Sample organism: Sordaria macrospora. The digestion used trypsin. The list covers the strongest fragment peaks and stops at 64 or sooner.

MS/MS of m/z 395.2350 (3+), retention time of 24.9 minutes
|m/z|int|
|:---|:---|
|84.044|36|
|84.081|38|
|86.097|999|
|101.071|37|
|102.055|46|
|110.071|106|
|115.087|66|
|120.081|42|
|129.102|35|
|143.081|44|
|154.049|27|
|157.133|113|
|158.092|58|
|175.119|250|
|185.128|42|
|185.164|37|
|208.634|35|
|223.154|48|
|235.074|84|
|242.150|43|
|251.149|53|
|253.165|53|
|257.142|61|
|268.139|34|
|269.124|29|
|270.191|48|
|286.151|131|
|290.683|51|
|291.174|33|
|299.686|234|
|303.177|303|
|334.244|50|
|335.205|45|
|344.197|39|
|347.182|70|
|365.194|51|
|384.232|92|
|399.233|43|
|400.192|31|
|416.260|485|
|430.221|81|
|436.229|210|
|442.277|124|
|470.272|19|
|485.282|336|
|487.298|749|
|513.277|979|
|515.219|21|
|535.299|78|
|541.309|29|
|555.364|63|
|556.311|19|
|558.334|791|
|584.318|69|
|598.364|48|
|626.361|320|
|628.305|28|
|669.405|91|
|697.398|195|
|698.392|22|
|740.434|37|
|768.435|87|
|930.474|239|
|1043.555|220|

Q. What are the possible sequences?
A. LRNELAALQR (confident, 99%)

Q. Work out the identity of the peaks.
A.
  175.119 y1
  303.177 y2
  416.260 y3
  208.634 y3^2
  487.298 y4
  558.334 y5
  270.191 b2
  384.232 b3
  513.277 b4
  257.142 b4^2
  626.361 b5
  697.398 b6
  768.435 b7
  158.092 y1-NH3
  286.151 y2-NH3
  399.233 y3-NH3
  470.272 y4-NH3
  541.309 y5-NH3
  253.165 b2-NH3
  485.282 a4
  598.364 a5
  669.405 a6
  115.087 int AA-CO
  143.081 int AA
  157.133 int LA-CO
  185.128 int LA
  242.150 int LQ
  400.192 int RNE
  84.044 Imm-E-H2O
  86.097 Imm-L/I
  101.071 Imm-Q
  102.055 Imm-E
Probable second peptide in the scan: HINAVLAGDRDIGAR (4+), giving b2 251.149, b3 365.194, b4 436.229, b5 535.299, y9 930.474, y10 1043.555